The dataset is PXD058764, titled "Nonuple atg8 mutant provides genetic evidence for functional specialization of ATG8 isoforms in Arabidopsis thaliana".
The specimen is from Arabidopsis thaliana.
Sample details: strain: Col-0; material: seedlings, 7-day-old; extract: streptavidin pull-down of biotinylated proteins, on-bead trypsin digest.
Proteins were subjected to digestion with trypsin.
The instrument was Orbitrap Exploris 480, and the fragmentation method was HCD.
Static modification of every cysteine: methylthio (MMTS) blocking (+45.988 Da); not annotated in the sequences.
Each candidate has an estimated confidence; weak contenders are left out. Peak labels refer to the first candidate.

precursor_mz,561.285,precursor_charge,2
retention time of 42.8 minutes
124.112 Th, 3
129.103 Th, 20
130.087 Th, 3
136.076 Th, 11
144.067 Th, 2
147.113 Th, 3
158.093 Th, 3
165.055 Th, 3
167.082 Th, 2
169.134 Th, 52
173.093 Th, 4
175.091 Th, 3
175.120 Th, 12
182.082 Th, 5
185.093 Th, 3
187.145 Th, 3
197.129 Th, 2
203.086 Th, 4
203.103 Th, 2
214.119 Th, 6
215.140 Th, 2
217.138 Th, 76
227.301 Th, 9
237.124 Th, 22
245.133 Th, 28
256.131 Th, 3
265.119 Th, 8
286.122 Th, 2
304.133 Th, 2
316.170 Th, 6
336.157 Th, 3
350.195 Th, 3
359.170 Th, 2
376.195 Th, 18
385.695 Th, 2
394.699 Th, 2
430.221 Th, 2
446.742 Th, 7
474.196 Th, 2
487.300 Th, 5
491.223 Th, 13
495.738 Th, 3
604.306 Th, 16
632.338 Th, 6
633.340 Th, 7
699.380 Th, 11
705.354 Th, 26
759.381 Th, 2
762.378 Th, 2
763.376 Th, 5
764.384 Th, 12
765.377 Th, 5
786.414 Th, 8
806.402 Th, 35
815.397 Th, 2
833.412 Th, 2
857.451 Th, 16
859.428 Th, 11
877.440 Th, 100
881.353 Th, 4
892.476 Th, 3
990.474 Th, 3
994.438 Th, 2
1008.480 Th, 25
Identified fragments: 175.12 [y1], 376.20 [y3], 491.22 [y4], 604.31 [y5], 705.35 [y6], 806.40 [y7], 877.44 [y8], 1008.48 [y9], 245.13 [b2], 316.17 [b3], 158.09 [y1-NH3], 359.17 [y3-NH3], 474.20 [y4-NH3], 394.70 [y7-H2O^2+], 859.43 [y8-H2O], 430.22 [y8-H2O^2+], 990.47 [y9-H2O], 495.74 [y9-H2O^2+], 217.14 [a2], 173.09 [internal-AT], 175.09 [internal-MA-CO], 185.09 [internal-TT-H2O], 187.15 [internal-TI-CO], 197.13 [internal-TI-H2O], 203.09 [internal-MA], 203.10 [internal-TT], 215.14 [internal-TI], 286.12 [internal-MAT-H2O], 304.13 [internal-MAT]
Proposed sequence: IMATTIDNSR
Certainty: firm, 99%
Formula: C45H80N14O17S | Calculated monoisotopic mass: 1120.5547 Da | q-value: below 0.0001 | Precursor neutral mass: 1120.555 Da